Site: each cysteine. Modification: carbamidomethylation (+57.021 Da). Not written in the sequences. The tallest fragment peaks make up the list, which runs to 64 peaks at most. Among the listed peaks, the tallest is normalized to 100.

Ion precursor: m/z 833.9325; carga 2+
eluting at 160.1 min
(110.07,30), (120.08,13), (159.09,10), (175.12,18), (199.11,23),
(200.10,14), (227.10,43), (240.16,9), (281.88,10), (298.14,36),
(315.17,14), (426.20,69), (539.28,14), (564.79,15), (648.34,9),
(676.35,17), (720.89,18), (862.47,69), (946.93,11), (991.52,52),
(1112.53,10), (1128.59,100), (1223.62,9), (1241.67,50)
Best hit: PEAQIHEGFQELLR
Estimated probability: 99%
Bonds covered: 7 of 13 | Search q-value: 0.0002 | Protein match: Alpha-1-antitrypsin (SERPINA1, P01009) | Residues: 112-125 | Species: Homo sapiens | Cleavage: one end was not made by the enzyme | Order not shown by the fragments: P1-E2, G8-L13
Ion assignments: y9 at 1128.59, y7 at 862.47, b4 at 426.20, y8 at 991.52, y10 at 1241.67, b2 at 227.10, b3 at 298.14, imm H at 110.07, a2 at 199.11, y1 at 175.12, y12++ at 720.89, b6 at 676.35, y9++ at 564.79, int(AQ) at 200.10, b5 at 539.28, imm F at 120.08

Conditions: Species of origin: Homo sapiens. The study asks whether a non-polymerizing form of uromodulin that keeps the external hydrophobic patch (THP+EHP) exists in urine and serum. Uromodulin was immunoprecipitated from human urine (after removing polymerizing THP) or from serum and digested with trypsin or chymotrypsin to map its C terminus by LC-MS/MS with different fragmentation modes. Recorded for this sample: material: urine; method: Orbitrap Exploris 480, FAIMS 3 compensation voltages, 180 min gradient. The sample was digested using trypsin. Precursor fragmentation: HCD.